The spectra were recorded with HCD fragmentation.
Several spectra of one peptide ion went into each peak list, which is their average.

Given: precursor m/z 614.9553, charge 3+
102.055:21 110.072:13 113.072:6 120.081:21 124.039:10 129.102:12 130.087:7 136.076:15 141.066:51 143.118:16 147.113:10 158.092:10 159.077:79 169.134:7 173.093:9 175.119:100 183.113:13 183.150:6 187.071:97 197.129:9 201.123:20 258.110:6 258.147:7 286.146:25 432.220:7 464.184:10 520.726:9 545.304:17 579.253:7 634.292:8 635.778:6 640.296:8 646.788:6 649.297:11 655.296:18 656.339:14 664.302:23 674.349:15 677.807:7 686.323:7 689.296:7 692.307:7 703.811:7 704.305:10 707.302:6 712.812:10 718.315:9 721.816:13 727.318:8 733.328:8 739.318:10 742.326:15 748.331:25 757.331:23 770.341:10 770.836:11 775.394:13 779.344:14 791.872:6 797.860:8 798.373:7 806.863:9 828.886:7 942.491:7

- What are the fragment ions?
  175.119 is y1 +R; 432.220 is y3 +QE; 545.304 is y4 +L; 674.349 is y5 +E; 775.394 is y6 +T; 828.886 is y15++; 187.071 is b2 +GE; 158.092 is y1-NH3; 286.146 is y2-H2O; 656.339 is y5-H2O; 159.077 is a2; 258.147 is a3; 258.110 is int QE; 102.055 is imm. E

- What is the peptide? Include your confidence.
  GEVADAVSGM[Oxidation]LTELQER plus a sodium ion in place of a proton (+21.982 Da), site not determined
Certainty: confident
Next best: none found